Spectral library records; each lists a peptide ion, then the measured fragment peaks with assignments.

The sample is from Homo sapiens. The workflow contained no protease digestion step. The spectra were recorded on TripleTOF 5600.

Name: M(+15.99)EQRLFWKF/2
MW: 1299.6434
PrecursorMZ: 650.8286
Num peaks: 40
84.08 13 imm. K-NH3
120.08 4 imm. F
129.10 34
159.09 16 imm. W
170.06 5
277.15 4 y2-NH3
294.18 17 y2
298.15 9
298.16 5
315.18 9
480.26 4 y3
497.25 7 b4-CH4SO
561.24 8 b4
582.33 5
610.32 7 b5-CH4SO
619.33 4
646.32 5 a5
646.34 4
674.31 4
674.33 7 b5
729.40 18
757.39 18 b6-CH4SO
793.40 15 a6
821.39 36 b6
859.48 6
915.47 30
943.47 23 b7-CH4SO
979.47 14 a7
1007.47 41 b7
1007.53 6 y7-NH3
1024.54 5 y7
1071.55 5 b8-CH4SO
1071.59 6
1089.57 5
1135.54 6 b8
1153.60 12 y8
1209.61 4
1236.56 25
1283.64 5
1300.64 100 prec
Confidence: 99%

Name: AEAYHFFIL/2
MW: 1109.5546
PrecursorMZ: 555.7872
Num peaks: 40
86.10 50
102.06 6 imm. E
110.07 10 imm. H
120.08 8 imm. F
132.10 22 y1
155.08 5
173.09 28 a2
201.09 25 b2
245.19 11 y2
257.14 5 int. HF-CO
272.12 6 b3
285.14 9 int. HF
301.13 8 int. YH
354.16 7
372.17 24 int. AYH
414.20 8
432.21 5 int. HFF
448.20 8 int. YHF
491.24 5
519.23 16 int. AYHF
544.25 16 a5
572.24 22 b5
638.31 9
640.31 5
666.30 18
674.29 7
691.32 16 a6
719.31 44 b6
751.39 5
779.38 14
787.38 4
795.34 6
838.37 46
838.39 13 a7
866.38 100 b7
910.48 14 y7
934.46 4
951.47 30 a8
979.46 45 b8
1110.56 5 prec
Confidence: 99%